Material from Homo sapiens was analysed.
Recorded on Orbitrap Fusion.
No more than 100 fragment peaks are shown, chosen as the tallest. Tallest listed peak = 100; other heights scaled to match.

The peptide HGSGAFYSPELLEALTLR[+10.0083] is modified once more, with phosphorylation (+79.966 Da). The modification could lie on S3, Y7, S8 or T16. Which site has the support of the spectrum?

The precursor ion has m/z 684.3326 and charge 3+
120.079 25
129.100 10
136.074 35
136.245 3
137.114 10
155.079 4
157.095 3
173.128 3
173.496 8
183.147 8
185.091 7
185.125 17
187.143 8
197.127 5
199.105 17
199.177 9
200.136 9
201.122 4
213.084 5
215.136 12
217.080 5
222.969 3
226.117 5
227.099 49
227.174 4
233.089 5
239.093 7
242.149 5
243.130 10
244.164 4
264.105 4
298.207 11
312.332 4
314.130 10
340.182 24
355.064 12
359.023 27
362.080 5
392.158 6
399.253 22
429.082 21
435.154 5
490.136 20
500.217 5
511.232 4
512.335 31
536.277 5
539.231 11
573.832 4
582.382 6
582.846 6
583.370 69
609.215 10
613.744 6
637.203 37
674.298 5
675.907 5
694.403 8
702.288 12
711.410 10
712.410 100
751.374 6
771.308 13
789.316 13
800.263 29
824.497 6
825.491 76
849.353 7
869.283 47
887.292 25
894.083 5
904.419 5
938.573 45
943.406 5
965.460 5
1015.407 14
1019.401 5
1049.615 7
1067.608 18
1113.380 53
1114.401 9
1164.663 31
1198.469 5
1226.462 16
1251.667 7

Checked against b3 at 362.080, b5 at 490.136 and b6 at 637.203: S3 fits, no fit for Y7. Checked against b5 at 490.136, b6 at 637.203 and b7 at 800.263: S3 fits, no fit for S8. Ion(s) y5 at 583.370, y6 at 712.410 and y7 at 825.491: match for S3, no match for T16. The peptide is HGS[+79.9663]GAFYSPELLEALTLR[+10.0083], with the modification on S3.

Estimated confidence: 0.99
Explained peaks:
y6: 712.410
y7: 825.491
y5: 583.370
b10: 1113.380
int(PE): 227.099
b8-H2O: 869.283
y8: 938.573
b6: 637.203
imm. Y: 136.074
y10: 1164.663
y4: 512.335
b7: 800.263
b8: 887.292
imm. F: 120.079
int(PEL): 340.182
y3: 399.253
b5: 490.136
y9: 1067.608
int(PE-CO): 199.105
y1: 185.125
b11: 1226.462
b10-H3PO4: 1015.407
b8-H3PO4: 789.316
b7-H3PO4: 702.288
int(LT): 215.136
b6-H3PO4: 539.231
y2: 298.207
a6: 609.215
int(EL): 243.130
int(SPE): 314.130
b10 isotope: 1114.401
int(LL-CO): 199.177
int(LT-CO): 187.143
y6-H2O: 694.403
y9-H2O: 1049.615
int(SP): 185.091
y10^2: 582.846
b11^2: 613.744
b5-H3PO4: 392.158
a11: 1198.469
b3: 362.080
int(LT-H2O): 197.127
b3-H3PO4: 264.105
int(LL): 227.174
y10-H2O^2: 573.832
int(SP-CO): 157.095